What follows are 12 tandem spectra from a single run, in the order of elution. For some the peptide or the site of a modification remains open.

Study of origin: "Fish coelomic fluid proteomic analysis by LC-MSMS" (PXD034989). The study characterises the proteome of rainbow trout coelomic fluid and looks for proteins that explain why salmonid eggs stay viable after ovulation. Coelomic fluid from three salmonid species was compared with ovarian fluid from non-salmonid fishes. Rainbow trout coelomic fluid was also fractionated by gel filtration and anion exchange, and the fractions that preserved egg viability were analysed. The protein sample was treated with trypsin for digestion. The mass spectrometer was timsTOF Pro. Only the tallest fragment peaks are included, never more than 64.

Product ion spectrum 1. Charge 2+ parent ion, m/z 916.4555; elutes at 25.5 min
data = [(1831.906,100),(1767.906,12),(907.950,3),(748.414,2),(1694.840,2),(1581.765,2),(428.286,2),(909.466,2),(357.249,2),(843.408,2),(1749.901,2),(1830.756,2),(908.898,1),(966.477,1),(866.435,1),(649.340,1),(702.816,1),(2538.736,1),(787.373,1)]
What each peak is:
- 357.249: y3
- 428.286: y4
- 649.340: b6
- 702.816: b13^2+
- 748.414: b7
- 843.408: b16^2+
- 866.435: y8
- 907.950: parent-17^2+
- 966.477: b9
- 1581.765: y15
- 1694.840: y16
- 1831.906: parent
Likeliest peptide: HLVANNVAM[+15.9949]AHDDAPLK, probability 0.90
Mods: oxidation on M9; Calculated monoisotopic mass: 1830.9047 Da; Protein: Vitellogenin-like (LOC113039913, A0A6P6J7D4); Neutral mass: 1830.896 Da

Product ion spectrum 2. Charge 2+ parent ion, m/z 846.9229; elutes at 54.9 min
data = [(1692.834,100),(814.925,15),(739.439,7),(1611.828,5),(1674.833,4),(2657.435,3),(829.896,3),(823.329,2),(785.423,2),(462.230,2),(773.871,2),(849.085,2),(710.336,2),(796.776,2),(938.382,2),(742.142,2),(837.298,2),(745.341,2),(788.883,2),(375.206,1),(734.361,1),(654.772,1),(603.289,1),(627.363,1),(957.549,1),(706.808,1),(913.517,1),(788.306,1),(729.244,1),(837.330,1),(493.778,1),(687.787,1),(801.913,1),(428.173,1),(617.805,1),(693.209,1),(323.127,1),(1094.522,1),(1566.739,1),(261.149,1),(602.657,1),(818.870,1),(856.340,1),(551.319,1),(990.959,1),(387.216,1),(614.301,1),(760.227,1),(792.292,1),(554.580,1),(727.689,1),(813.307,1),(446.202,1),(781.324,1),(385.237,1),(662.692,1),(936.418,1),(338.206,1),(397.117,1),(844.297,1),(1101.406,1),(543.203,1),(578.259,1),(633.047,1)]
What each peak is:
- 375.206: y3
- 462.230: y4
- 739.439: b6
- 773.871: b13^2+
- 814.925: parent-64^2+
- 1692.834: parent
Likeliest peptide: RIDQLIM[+15.9949]VMDSNNK, probability 0.55; or RIDQLIMVM[+15.9949]DSNNK, probability 0.35
Localization is not certain.
Protein: DBH-like monooxygenase protein 2 homolog (LOC113120504, A0A6P6RLI1); Neutral mass: 1691.831 Da

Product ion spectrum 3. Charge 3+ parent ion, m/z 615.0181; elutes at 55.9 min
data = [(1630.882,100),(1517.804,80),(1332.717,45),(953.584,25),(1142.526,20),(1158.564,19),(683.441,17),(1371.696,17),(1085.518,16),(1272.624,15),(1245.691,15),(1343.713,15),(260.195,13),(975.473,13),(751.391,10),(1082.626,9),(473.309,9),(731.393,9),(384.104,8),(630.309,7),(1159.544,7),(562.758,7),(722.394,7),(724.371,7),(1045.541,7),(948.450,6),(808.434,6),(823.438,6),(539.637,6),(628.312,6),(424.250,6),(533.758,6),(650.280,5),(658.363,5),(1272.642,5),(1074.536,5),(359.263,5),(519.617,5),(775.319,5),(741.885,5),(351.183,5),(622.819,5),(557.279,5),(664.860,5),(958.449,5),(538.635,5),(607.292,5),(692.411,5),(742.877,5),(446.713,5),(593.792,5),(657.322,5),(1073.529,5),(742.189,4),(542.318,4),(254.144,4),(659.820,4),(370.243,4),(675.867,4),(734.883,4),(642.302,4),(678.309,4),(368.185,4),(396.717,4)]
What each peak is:
- 260.195: y2
- 359.263: y3
- 424.250: int(PLNV)
- 473.309: y4
- 683.441: y6
- 953.584: y8
- 1082.626: y9
- 1245.691: y10
- 1332.717: y11
- 1517.804: y13
- 1630.882: y14
Likeliest peptide: IVIGQSYENRPLNVLK, probability 0.99
Mods: none; Calculated monoisotopic mass: 1842.0363 Da; Neutral mass: 1842.032 Da

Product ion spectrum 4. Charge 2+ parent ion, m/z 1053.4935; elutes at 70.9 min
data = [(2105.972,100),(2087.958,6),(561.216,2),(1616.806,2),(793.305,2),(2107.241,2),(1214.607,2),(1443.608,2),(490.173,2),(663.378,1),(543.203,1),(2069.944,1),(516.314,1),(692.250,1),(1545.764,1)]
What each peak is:
- 490.173: b5
- 516.314: y5
- 543.203: b6-18
- 561.216: b6
- 663.378: y6
- 692.250: b7
- 793.305: b8
- 1214.607: y11
- 1443.608: b14
- 1545.764: y14
- 1616.806: y15
- 2105.972: parent
Likeliest peptide: TGDTDAMTVDAEHVFQAGLK, probability 0.90
Mods: none; Calculated monoisotopic mass: 2104.9735 Da; Protein: Serotransferrin (TF, Q8JHD1); Neutral mass: 2104.972 Da

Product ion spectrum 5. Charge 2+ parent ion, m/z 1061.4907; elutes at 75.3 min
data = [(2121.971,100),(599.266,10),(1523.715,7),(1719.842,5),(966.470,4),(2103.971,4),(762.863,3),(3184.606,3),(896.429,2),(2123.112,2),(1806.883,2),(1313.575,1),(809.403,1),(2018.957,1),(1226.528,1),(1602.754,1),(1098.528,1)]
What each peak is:
- 599.266: b6
- 809.403: b8
- 896.429: b9
- 966.470: y9
- 1313.575: y12
- 1523.715: y14
- 1719.842: y16
- 1806.883: y17
- 2121.971: parent
Likeliest peptide: GEESPVPLSEMPASC[+57.0215]GFSLK, probability 0.90
Mods: carbamidomethylation on C15; Calculated monoisotopic mass: 2120.9758 Da; Neutral mass: 2120.967 Da

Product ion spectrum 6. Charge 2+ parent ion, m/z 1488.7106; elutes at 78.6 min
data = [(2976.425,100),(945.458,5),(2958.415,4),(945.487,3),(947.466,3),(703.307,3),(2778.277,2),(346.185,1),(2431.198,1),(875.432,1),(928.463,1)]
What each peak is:
- 346.185: y3
- 703.307: y6
- 928.463: b9-17
- 945.458: b9
- 2431.198: y22
- 2778.277: y25
- 2976.425: parent
Likeliest peptide: VVTMDTNLAPLDQQYGSVVLEDNQGNR, probability 0.60
Neutral mass: 2975.407 Da

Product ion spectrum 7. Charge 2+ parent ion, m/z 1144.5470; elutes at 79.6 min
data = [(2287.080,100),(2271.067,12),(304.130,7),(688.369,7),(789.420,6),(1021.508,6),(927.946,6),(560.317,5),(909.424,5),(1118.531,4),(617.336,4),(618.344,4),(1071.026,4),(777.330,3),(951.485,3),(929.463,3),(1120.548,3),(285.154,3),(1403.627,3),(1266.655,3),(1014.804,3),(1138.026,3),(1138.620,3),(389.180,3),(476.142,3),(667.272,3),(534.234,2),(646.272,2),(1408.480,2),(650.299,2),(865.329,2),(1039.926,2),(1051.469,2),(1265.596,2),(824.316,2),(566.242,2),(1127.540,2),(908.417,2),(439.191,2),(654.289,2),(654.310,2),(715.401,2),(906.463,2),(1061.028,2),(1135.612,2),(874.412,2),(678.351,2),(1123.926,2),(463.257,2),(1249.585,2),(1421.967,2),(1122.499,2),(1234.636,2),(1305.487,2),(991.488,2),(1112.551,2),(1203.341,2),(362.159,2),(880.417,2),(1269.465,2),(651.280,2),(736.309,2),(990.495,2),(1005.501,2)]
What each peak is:
- 560.317: y5
- 617.336: y6
- 651.280: b6
- 688.369: y7
- 789.420: y8
- 874.412: b9-18
- 990.495: y10
Likeliest peptide: MGVFTDAGLMFQSNTAGGTNIR, probability 0.90
Mods: none; Calculated monoisotopic mass: 2287.0725 Da; Neutral mass: 2287.079 Da

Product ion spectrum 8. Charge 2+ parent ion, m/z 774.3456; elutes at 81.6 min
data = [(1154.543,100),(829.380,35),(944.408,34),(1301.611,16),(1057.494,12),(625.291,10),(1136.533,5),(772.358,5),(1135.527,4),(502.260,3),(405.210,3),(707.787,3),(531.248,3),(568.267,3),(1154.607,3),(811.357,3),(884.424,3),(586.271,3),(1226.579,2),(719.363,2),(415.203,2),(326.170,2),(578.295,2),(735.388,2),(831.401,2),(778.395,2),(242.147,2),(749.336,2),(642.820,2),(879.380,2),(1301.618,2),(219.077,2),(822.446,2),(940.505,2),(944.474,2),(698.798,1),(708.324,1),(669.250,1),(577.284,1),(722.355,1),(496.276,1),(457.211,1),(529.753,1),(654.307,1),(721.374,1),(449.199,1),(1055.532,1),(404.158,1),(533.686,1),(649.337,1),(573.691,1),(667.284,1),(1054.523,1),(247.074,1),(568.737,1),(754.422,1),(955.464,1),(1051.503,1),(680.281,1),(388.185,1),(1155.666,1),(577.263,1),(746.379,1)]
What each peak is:
- 219.077: a2
- 247.074: b2
- 326.170: int(PLD)
- 388.185: y3-17
- 405.210: y3
- 568.267: y4
- 586.271: b5-18
- 625.291: y5
- 708.324: y12-17^2+
- 772.358: y6
- 829.380: y7
- 944.408: y8
- 1057.494: y9
- 1136.533: y10-18
- 1154.543: y10
- 1301.618: y11
Likeliest peptide: DMFPLDGFGYETR, probability 0.99
Mods: none; Calculated monoisotopic mass: 1546.6762 Da; Neutral mass: 1546.677 Da

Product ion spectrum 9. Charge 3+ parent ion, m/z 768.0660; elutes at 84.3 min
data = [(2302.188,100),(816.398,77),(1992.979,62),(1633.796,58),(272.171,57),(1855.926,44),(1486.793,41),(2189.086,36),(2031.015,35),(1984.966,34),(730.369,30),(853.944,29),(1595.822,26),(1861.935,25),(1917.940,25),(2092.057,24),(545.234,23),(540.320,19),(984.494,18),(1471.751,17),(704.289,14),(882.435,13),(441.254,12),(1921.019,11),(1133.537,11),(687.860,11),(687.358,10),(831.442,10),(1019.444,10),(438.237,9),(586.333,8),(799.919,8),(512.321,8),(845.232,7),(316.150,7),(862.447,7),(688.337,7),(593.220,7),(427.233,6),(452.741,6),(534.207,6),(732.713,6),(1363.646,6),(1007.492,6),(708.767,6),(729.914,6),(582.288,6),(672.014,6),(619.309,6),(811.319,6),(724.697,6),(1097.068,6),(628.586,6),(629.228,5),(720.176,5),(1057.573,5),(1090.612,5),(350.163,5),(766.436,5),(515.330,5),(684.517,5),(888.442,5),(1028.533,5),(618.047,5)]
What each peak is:
- 272.171: y2
- 427.233: int(PVMV)
- 441.254: b4
- 512.321: a5
- 540.320: b5
- 545.234: int(PANFD)
- 687.358: b12^2+
- 687.860: b12^2+ M+1
- 730.369: y19^3+
- 816.398: y7
- 831.442: b7
- 1007.492: b18-17^2+
- 1057.573: y9
- 1471.751: y13
- 1486.793: b13
- 1861.935: y16
- 1992.979: y17
- 2031.015: b18
- 2092.057: y18
- 2189.086: y19
- 2302.188: parent
Likeliest peptide: LPVMVQYADDLKLPANFDPR, probability 0.99
Mods: none; Calculated monoisotopic mass: 2301.1827 Da; Protein: Cathepsin B (LOC113060627, A0A6P6LPT0); Neutral mass: 2301.176 Da

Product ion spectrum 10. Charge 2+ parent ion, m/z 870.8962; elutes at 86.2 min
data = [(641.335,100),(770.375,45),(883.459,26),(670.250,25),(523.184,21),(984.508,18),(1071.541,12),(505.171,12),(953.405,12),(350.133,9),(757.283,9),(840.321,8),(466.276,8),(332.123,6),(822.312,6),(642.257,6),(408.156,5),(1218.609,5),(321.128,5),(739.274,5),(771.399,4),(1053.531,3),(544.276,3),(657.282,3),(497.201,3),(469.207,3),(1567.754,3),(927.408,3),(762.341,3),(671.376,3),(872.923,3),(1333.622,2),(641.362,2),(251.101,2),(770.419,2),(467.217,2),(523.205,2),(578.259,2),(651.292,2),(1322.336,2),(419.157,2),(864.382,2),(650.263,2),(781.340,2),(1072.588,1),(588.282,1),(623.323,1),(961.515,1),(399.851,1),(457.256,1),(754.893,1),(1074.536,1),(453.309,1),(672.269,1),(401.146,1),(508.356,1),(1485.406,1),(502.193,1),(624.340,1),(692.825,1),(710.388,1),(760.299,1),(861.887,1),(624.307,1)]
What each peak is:
- 321.128: b2
- 332.123: int(FSD-18)
- 350.133: int(FSD)
- 408.156: b3
- 497.201: int(FSDF)
- 505.171: b4-18
- 523.184: b4
- 544.276: y5
- 623.323: y6-18
- 624.307: y6-17
- 641.335: y6
- 642.257: a5
- 670.250: b5
- 739.274: b6-18
- 757.283: b6
- 770.375: y7
- 840.321: b7-18
- 861.887: parent-18^2+
- 883.459: y8
- 953.405: b8-18
- 984.508: y9
- 1053.531: y10-18
- 1071.541: y10
- 1218.609: y11
- 1333.622: y12
Likeliest peptide: [+42.0106]-MFSDFSTLEPSGPQR, probability 0.99
Mods: acetylation on the N-terminus; Calculated monoisotopic mass: 1739.7825 Da; Protein: protein-glutamine gamma-glutamyltransferase (LOC113066051, A0A6P6MBV7); Neutral mass: 1739.778 Da

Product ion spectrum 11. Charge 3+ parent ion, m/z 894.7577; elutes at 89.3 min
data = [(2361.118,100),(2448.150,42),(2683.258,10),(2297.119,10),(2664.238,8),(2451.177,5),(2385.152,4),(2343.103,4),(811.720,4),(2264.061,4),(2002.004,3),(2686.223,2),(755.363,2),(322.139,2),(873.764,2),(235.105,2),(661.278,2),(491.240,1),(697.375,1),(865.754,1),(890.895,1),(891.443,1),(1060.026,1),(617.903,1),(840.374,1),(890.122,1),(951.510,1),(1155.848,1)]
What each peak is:
- 235.105: b2
- 322.139: b3
- 491.240: y4
- 755.363: y12-17^2+
- 2002.004: y16
- 2264.061: y18
- 2297.119: y19-64
- 2343.103: y19-18
- 2361.118: y19
- 2448.150: y20
Likeliest peptide: SFSPM[+15.9949]DTLNFDRPFM[+15.9949]IFITDQK, probability 0.60
Neutral mass: 2681.251 Da

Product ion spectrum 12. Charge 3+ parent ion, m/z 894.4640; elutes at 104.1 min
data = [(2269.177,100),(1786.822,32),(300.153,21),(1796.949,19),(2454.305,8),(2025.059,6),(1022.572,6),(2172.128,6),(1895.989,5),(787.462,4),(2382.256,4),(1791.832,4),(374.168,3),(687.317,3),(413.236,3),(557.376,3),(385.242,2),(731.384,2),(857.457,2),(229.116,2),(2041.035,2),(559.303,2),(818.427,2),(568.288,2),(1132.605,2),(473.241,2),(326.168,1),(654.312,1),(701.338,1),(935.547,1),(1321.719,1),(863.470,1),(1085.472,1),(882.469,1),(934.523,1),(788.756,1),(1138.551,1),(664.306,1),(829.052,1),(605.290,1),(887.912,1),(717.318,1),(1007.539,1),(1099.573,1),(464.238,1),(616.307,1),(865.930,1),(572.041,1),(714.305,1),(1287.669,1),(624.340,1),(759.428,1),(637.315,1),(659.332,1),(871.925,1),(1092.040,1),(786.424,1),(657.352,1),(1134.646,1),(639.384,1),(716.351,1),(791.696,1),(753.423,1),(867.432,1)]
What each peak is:
- 229.116: b2
- 300.153: b3
- 326.168: int(EVP)
- 374.168: int(PFE)
- 385.242: a4
- 413.236: b4
- 557.376: y5
- 559.303: y10-17^2+
- 657.352: b6
- 787.462: y7
- 934.523: y8
- 1134.646: y10
- 1796.949: y16
- 1895.989: y17
- 2025.059: y18
- 2172.128: y19
- 2269.177: y20
- 2382.256: y21
Likeliest peptide: VEALPFEVPEHIADLSFETLAVVR, probability 0.90
Mods: none; Calculated monoisotopic mass: 2680.4112 Da; Protein: Vitellogenin-like (LOC113039918, A0A6P6J2V1); Neutral mass: 2680.370 Da